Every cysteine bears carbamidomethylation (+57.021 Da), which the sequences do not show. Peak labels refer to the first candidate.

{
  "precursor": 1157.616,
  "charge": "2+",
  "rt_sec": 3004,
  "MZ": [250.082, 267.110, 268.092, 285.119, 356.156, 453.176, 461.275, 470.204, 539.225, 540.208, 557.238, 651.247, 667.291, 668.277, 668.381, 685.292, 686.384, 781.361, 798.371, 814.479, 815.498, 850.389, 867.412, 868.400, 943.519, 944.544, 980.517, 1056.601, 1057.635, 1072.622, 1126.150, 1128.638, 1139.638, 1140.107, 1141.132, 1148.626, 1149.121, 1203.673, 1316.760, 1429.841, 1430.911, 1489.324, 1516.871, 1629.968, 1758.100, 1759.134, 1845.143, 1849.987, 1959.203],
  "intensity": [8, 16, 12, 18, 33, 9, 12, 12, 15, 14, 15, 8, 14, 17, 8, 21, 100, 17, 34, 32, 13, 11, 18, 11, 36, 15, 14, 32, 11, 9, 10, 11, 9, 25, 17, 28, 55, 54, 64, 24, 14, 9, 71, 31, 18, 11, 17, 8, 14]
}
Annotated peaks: 461.275 [y5+], 686.384 [y7+ +PQ], 814.479 [y8+ +K], 943.519 [y9+ +E], 1056.601 [y10+ +I], 1203.673 [y11+ +F], 1316.760 [y12+ +L], 1429.841 [y13+ +I], 1516.871 [y14+ +S], 1629.968 [y15+ +L], 815.498 [y15++], 285.119 [b2+ +[Acetyl]-QN], 356.156 [b3+ +A], 470.204 [b4+ +N], 557.238 [b5+ +S], 685.292 [b6+ +Q], 798.371 [b7+ +L], 668.381 [y7-H2O+], 267.110 [b2-H2O+], 268.092 [b2-NH3+], 453.176 [b4-NH3+], 539.225 [b5-H2O+], 540.208 [b5-NH3+], 667.291 [b6-H2O+], 781.361 [b7-NH3+], 867.412 [b8-H2O+], 1148.626 [parent-H2O++], 1149.121 [parent-NH3++]
First choice: [Acetyl]-QNANSQLSILFIEKPQGGTVK
P(correct): 90%
Competing matches: none found
Modified residues: acetylation on the N-terminus; Elemental formula: C102H168N28O33; Monoisotopic mass: 2313.2329 Da; Species: Homo sapiens; Precursor neutral mass: 2313.217 Da; Order not shown by the fragments: Q1-N2, P15-Q16, G17-K21

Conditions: Species of origin: Homo sapiens. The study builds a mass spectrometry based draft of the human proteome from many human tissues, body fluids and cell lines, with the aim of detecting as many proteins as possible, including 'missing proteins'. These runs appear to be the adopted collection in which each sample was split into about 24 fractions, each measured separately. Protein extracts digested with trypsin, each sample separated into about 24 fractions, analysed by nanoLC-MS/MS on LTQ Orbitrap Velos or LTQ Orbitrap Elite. Proteolysis was carried out with trypsin. The technique used to fragment the peptides was HCD.